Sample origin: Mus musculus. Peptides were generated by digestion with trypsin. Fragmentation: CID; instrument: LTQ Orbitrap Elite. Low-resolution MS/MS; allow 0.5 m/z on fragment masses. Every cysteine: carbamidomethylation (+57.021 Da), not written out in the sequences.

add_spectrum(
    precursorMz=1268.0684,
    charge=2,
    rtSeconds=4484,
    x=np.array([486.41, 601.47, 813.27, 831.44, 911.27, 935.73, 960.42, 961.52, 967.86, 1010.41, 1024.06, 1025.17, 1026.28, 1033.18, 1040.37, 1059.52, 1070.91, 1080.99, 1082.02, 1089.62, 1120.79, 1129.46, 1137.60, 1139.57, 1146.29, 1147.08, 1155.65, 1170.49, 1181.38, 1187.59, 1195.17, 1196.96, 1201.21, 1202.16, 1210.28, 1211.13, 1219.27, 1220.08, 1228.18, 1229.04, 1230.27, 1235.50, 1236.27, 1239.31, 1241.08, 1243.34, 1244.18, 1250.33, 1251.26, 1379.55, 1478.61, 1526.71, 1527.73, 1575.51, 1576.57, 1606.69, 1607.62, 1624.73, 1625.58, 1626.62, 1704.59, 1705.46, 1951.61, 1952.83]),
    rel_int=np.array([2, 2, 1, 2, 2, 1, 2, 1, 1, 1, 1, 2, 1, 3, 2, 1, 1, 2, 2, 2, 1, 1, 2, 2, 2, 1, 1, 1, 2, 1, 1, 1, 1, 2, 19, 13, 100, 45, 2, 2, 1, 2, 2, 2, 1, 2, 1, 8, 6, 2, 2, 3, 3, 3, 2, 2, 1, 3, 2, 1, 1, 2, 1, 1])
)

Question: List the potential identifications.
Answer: GSYMEVEDNRS(+79.97)QVETEDLILK
Est. probability: 0.99
Other contenders: nothing close

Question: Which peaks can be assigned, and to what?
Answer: 486.41 [y4], 831.44 [y7], 911.27 [b8], 960.42 [y8], 961.52 [y8 13C], 1033.18 [b18-H3PO4²⁺], 1082.02 [b18²⁺], 1146.29 [b20-H3PO4²⁺], 1219.27 [parent-H3PO4²⁺], 1250.33 [b11-H3PO4], 1251.26 [b11-H3PO4 13C], 1526.71 [y13-H3PO4], 1527.73 [y13-H3PO4 13C], 1575.51 [b13], 1576.57 [b13 13C], 1624.73 [y13], 1625.58 [y13 13C]

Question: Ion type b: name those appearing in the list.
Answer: b8, b13 and b18.

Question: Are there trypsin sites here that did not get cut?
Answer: After R10; 1 in total.

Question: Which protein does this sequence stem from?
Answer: Aquaporin-4 (Aqp4, P55088), residues 275 to 295.